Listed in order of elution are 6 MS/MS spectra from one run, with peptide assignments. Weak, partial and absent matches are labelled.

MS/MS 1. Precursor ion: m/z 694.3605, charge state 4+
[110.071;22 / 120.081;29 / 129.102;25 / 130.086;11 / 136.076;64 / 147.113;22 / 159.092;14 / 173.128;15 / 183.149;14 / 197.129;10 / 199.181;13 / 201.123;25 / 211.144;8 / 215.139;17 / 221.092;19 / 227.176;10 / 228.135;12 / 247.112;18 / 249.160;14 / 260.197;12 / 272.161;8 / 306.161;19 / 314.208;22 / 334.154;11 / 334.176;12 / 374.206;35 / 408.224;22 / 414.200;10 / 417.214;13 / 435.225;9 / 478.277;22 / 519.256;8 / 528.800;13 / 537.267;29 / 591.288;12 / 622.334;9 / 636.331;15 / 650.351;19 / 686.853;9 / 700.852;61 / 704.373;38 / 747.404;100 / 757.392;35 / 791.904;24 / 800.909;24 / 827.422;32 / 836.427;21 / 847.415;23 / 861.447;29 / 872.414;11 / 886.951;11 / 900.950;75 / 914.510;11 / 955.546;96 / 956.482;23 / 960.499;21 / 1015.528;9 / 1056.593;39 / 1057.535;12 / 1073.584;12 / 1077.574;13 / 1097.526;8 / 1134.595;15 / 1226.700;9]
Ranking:
  RFEASLPLYGHEISAEINPLEGGFK	0.99
Matched intensity: 64% | Bonds covered: 17 of 24 | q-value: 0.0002
Labelled peaks:
[110.071;22 "imm H" / 120.081;29 "imm F" / 129.102;25 "y1-H2O" / 130.086;11 "y1-NH3" / 136.076;64 "imm Y" / 147.113;22 "y1" / 159.092;14 "?" / 173.128;15 "SL-CO internal" / 183.149;14 "LP-CO internal" / 197.129;10 "?" / 199.181;13 "?" / 201.123;25 "SL internal" / 211.144;8 "LP internal" / 215.139;17 "?" / 221.092;19 "YG internal" / 227.176;10 "?" / 228.135;12 "IN internal" / 247.112;18 "?" / 249.160;14 "?" / 260.197;12 "?" / 272.161;8 "ASL internal" / 306.161;19 "?" / 314.208;22 "?" / 334.154;11 "?" / 334.176;12 "y3-NH3" / 374.206;35 "y7^2" / 408.224;22 "y4" / 414.200;10 "?" / 417.214;13 "?" / 435.225;9 "?" / 478.277;22 "?" / 519.256;8 "y5-H2O" / 528.800;13 "?" / 537.267;29 "y5" / 591.288;12 "b5" / 622.334;9 "?" / 636.331;15 "b11^2" / 650.351;19 "y6" / 686.853;9 "?" / 700.852;61 "b12^2" / 704.373;38 "b6" / 747.404;100 "y7" / 757.392;35 "b13^2" / 791.904;24 "b14-H2O^2" / 800.909;24 "b14^2" / 827.422;32 "b15-H2O^2" / 836.427;21 "b15^2" / 847.415;23 "?" / 861.447;29 "y8" / 872.414;11 "?" / 886.951;11 "?" / 900.950;75 "b16^2" / 914.510;11 "b8" / 955.546;96 "?" / 956.482;23 "?" / 960.499;21 "?" / 1015.528;9 "?" / 1056.593;39 "?" / 1057.535;12 "?" / 1073.584;12 "?" / 1077.574;13 "b9" / 1097.526;8 "?" / 1134.595;15 "b10" / 1226.700;9 "?"]

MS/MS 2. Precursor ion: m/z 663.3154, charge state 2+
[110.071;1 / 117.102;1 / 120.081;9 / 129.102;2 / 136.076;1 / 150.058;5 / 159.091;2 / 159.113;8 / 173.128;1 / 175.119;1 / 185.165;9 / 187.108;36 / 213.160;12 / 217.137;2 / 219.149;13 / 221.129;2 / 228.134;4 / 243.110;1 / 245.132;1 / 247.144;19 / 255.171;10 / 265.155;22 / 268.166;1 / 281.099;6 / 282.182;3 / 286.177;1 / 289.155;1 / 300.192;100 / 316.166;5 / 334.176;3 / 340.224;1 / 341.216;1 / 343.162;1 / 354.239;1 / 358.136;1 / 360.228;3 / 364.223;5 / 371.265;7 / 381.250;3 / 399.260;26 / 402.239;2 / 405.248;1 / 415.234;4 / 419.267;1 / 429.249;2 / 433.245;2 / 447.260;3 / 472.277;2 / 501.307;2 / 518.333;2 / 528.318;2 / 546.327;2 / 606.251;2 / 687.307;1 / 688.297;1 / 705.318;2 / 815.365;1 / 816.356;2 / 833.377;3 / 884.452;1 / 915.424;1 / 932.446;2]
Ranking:
  TFNQDVQVIMM	0.90
Matched intensity: 10% | Bonds covered: 6 of 10 | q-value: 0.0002
Labelled peaks:
[110.071;1 "?" / 117.102;1 "?" / 120.081;9 "imm F" / 129.102;2 "?" / 136.076;1 "?" / 150.058;5 "y1" / 159.091;2 "?" / 159.113;8 "?" / 173.128;1 "?" / 175.119;1 "?" / 185.165;9 "?" / 187.108;36 "?" / 213.160;12 "?" / 217.137;2 "?" / 219.149;13 "?" / 221.129;2 "a2" / 228.134;4 "?" / 243.110;1 "?" / 245.132;1 "?" / 247.144;19 "?" / 255.171;10 "?" / 265.155;22 "?" / 268.166;1 "?" / 281.099;6 "y2" / 282.182;3 "?" / 286.177;1 "?" / 289.155;1 "?" / 300.192;100 "?" / 316.166;5 "?" / 334.176;3 "?" / 340.224;1 "?" / 341.216;1 "?" / 343.162;1 "?" / 354.239;1 "?" / 358.136;1 "?" / 360.228;3 "?" / 364.223;5 "?" / 371.265;7 "?" / 381.250;3 "?" / 399.260;26 "?" / 402.239;2 "?" / 405.248;1 "?" / 415.234;4 "?" / 419.267;1 "?" / 429.249;2 "?" / 433.245;2 "?" / 447.260;3 "?" / 472.277;2 "?" / 501.307;2 "?" / 518.333;2 "?" / 528.318;2 "?" / 546.327;2 "?" / 606.251;2 "b5" / 687.307;1 "b6-H2O" / 688.297;1 "b6-NH3" / 705.318;2 "b6" / 815.365;1 "b7-H2O" / 816.356;2 "b7-NH3" / 833.377;3 "b7" / 884.452;1 "?" / 915.424;1 "b8-NH3" / 932.446;2 "b8"]

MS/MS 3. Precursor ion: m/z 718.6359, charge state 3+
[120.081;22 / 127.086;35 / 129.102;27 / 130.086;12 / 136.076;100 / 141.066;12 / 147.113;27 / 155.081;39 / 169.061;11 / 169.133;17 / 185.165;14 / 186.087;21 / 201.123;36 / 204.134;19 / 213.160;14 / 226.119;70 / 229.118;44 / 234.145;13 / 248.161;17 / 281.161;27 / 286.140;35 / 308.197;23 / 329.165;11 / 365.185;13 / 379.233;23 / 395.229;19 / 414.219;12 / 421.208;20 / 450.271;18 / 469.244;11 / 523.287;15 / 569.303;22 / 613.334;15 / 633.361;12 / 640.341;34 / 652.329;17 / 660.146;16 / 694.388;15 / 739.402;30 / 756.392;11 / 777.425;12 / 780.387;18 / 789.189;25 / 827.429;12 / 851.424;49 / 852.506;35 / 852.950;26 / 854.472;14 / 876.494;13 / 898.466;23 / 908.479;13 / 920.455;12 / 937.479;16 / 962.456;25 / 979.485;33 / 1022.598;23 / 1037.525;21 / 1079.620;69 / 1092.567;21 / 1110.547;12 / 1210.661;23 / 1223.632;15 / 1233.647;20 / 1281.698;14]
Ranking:
  ANEYEELISDPTNFIMSK with an iron(III) ion in place of three protons (+52.911 Da) (unlocalised)	0.40
Labelled peaks:
[120.081;22 "imm F" / 127.086;35 "?" / 129.102;27 "y1-H2O" / 130.086;12 "y1-NH3" / 136.076;100 "imm Y" / 141.066;12 "?" / 147.113;27 "y1" / 155.081;39 "?" / 169.061;11 "b2-NH3" / 169.133;17 "?" / 185.165;14 "?" / 186.087;21 "b2" / 201.123;36 "?" / 204.134;19 "?" / 213.160;14 "?" / 226.119;70 "?" / 229.118;44 "?" / 234.145;13 "y2" / 248.161;17 "?" / 281.161;27 "?" / 286.140;35 "?" / 308.197;23 "?" / 329.165;11 "?" / 365.185;13 "y3" / 379.233;23 "?" / 395.229;19 "?" / 414.219;12 "?" / 421.208;20 "?" / 450.271;18 "?" / 469.244;11 "y8^2" / 523.287;15 "?" / 569.303;22 "?" / 613.334;15 "?" / 633.361;12 "?" / 640.341;34 "?" / 652.329;17 "?" / 660.146;16 "b5" / 694.388;15 "?" / 739.402;30 "?" / 756.392;11 "?" / 777.425;12 "?" / 780.387;18 "?" / 789.189;25 "b6" / 827.429;12 "?" / 851.424;49 "?" / 852.506;35 "?" / 852.950;26 "?" / 854.472;14 "?" / 876.494;13 "?" / 898.466;23 "?" / 908.479;13 "?" / 920.455;12 "y8-NH3" / 937.479;16 "y8" / 962.456;25 "?" / 979.485;33 "?" / 1022.598;23 "?" / 1037.525;21 "?" / 1079.620;69 "?" / 1092.567;21 "?" / 1110.547;12 "?" / 1210.661;23 "?" / 1223.632;15 "?" / 1233.647;20 "?" / 1281.698;14 "?"]

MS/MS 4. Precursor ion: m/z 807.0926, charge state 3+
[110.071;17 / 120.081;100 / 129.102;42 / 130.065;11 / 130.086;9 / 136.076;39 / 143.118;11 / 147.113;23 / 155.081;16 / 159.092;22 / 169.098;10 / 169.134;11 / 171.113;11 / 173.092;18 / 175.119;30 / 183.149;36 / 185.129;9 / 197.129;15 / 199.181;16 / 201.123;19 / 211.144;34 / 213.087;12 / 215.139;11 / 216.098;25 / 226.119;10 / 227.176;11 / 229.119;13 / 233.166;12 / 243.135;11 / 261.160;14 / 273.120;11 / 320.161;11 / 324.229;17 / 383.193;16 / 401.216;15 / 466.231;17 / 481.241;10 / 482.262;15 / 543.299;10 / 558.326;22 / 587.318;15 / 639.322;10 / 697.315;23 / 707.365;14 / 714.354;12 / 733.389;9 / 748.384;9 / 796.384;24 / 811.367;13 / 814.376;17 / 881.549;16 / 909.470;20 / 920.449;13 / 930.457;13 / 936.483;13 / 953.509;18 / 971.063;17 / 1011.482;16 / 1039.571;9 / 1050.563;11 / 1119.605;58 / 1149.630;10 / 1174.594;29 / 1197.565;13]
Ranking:
  TAFPGIPGVETMVPIIVSEGYNK	0.90
Matched intensity: 39% | Bonds covered: 9 of 22 | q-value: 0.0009
Labelled peaks:
[110.071;17 "?" / 120.081;100 "imm F" / 129.102;42 "y1-H2O" / 130.065;11 "?" / 130.086;9 "y1-NH3" / 136.076;39 "imm Y" / 143.118;11 "?" / 147.113;23 "y1" / 155.081;16 "b2-H2O" / 159.092;22 "?" / 169.098;10 "?" / 169.134;11 "?" / 171.113;11 "?" / 173.092;18 "b2" / 175.119;30 "?" / 183.149;36 "?" / 185.129;9 "?" / 197.129;15 "?" / 199.181;16 "?" / 201.123;19 "?" / 211.144;34 "?" / 213.087;12 "?" / 215.139;11 "?" / 216.098;25 "?" / 226.119;10 "?" / 227.176;11 "?" / 229.119;13 "?" / 233.166;12 "?" / 243.135;11 "?" / 261.160;14 "?" / 273.120;11 "?" / 320.161;11 "b3" / 324.229;17 "PII internal" / 383.193;16 "PGVE internal" / 401.216;15 "?" / 466.231;17 "?" / 481.241;10 "y4" / 482.262;15 "?" / 543.299;10 "?" / 558.326;22 "?" / 587.318;15 "b6" / 639.322;10 "?" / 697.315;23 "y6" / 707.365;14 "?" / 714.354;12 "?" / 733.389;9 "?" / 748.384;9 "?" / 796.384;24 "y7" / 811.367;13 "?" / 814.376;17 "?" / 881.549;16 "?" / 909.470;20 "y8" / 920.449;13 "?" / 930.457;13 "?" / 936.483;13 "?" / 953.509;18 "?" / 971.063;17 "?" / 1011.482;16 "?" / 1039.571;9 "?" / 1050.563;11 "y20^2" / 1119.605;58 "y10" / 1149.630;10 "?" / 1174.594;29 "?" / 1197.565;13 "?"]

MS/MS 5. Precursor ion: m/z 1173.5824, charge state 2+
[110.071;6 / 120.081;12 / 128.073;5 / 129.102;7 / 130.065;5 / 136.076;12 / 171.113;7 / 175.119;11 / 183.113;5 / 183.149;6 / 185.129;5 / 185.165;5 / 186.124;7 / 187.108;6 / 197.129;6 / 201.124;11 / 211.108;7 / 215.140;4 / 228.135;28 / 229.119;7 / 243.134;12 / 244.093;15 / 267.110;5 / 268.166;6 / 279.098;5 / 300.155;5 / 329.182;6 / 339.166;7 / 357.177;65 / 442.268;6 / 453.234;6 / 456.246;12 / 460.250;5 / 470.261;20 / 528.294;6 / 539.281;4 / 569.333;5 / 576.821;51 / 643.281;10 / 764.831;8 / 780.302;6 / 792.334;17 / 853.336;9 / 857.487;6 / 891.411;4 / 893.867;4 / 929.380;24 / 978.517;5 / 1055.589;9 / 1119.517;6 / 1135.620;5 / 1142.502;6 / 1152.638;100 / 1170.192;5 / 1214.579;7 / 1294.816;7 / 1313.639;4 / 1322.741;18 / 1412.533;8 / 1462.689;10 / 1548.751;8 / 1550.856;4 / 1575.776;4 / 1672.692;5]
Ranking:
  INELVDSLTLEDLVHEYNVM	0.90
Matched intensity: 32% | Bonds covered: 9 of 19 | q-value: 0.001
Labelled peaks:
[110.071;6 "imm H" / 120.081;12 "?" / 128.073;5 "?" / 129.102;7 "?" / 130.065;5 "?" / 136.076;12 "imm Y" / 171.113;7 "?" / 175.119;11 "?" / 183.113;5 "?" / 183.149;6 "?" / 185.129;5 "?" / 185.165;5 "?" / 186.124;7 "?" / 187.108;6 "?" / 197.129;6 "?" / 201.124;11 "?" / 211.108;7 "b2-NH3" / 215.140;4 "?" / 228.135;28 "b2" / 229.119;7 "?" / 243.134;12 "?" / 244.093;15 "?" / 267.110;5 "?" / 268.166;6 "?" / 279.098;5 "?" / 300.155;5 "?" / 329.182;6 "a3" / 339.166;7 "b3-H2O" / 357.177;65 "b3" / 442.268;6 "a4" / 453.234;6 "b4-NH3" / 456.246;12 "NELV internal" / 460.250;5 "?" / 470.261;20 "b4" / 528.294;6 "?" / 539.281;4 "?" / 569.333;5 "b5" / 576.821;51 "?" / 643.281;10 "?" / 764.831;8 "?" / 780.302;6 "?" / 792.334;17 "y6" / 853.336;9 "?" / 857.487;6 "?" / 891.411;4 "y7" / 893.867;4 "?" / 929.380;24 "?" / 978.517;5 "?" / 1055.589;9 "?" / 1119.517;6 "y9" / 1135.620;5 "?" / 1142.502;6 "?" / 1152.638;100 "?" / 1170.192;5 "?" / 1214.579;7 "?" / 1294.816;7 "?" / 1313.639;4 "?" / 1322.741;18 "?" / 1412.533;8 "?" / 1462.689;10 "y12" / 1548.751;8 "?" / 1550.856;4 "?" / 1575.776;4 "y13" / 1672.692;5 "?"]

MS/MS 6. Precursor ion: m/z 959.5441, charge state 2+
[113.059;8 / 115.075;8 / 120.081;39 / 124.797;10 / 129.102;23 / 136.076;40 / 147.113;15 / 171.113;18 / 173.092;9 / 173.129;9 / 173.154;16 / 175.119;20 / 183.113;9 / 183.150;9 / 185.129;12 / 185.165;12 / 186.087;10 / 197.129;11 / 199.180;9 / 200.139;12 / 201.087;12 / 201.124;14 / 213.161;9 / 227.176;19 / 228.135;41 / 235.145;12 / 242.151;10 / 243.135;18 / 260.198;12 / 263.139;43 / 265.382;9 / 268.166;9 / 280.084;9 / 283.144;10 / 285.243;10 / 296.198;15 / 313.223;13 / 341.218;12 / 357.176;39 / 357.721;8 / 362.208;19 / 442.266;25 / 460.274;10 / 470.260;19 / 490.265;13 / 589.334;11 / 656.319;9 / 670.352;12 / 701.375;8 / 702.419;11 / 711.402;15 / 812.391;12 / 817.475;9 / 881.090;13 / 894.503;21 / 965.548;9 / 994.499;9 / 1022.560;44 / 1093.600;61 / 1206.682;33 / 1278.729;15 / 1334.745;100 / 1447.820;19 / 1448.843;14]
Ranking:
  IGGLEIGALAGAILTAAYSR picked at isotope +1	0.99
Matched intensity: 54% | Bonds covered: 11 of 19 | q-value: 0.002
Labelled peaks:
[113.059;8 "?" / 115.075;8 "?" / 120.081;39 "?" / 124.797;10 "?" / 129.102;23 "?" / 136.076;40 "imm Y" / 147.113;15 "?" / 171.113;18 "b2" / 173.092;9 "TA internal" / 173.129;9 "?" / 173.154;16 "?" / 175.119;20 "y1" / 183.113;9 "?" / 183.150;9 "?" / 185.129;12 "AL internal" / 185.165;12 "?" / 186.087;10 "?" / 197.129;11 "?" / 199.180;9 "IL-CO internal" / 200.139;12 "a3" / 201.087;12 "?" / 201.124;14 "?" / 213.161;9 "?" / 227.176;19 "IL internal" / 228.135;41 "b3" / 235.145;12 "?" / 242.151;10 "IGA internal" / 243.135;18 "LE internal" / 260.198;12 "?" / 263.139;43 "?" / 265.382;9 "?" / 268.166;9 "?" / 280.084;9 "?" / 283.144;10 "?" / 285.243;10 "?" / 296.198;15 "?" / 313.223;13 "a4" / 341.218;12 "b4" / 357.176;39 "GGLE internal" / 357.721;8 "?" / 362.208;19 "?" / 442.266;25 "a5" / 460.274;10 "?" / 470.260;19 "b5" / 490.265;13 "?" / 589.334;11 "?" / 656.319;9 "?" / 670.352;12 "?" / 701.375;8 "?" / 702.419;11 "?" / 711.402;15 "b8" / 812.391;12 "?" / 817.475;9 "?" / 881.090;13 "?" / 894.503;21 "y8" / 965.548;9 "y9" / 994.499;9 "?" / 1022.560;44 "y10" / 1093.600;61 "y11" / 1206.682;33 "y12" / 1278.729;15 "?" / 1334.745;100 "y14" / 1447.820;19 "y15" / 1448.843;14 "?"]

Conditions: Proteins were digested with trypsin. Acquisition: HCD on Orbitrap Exploris 480.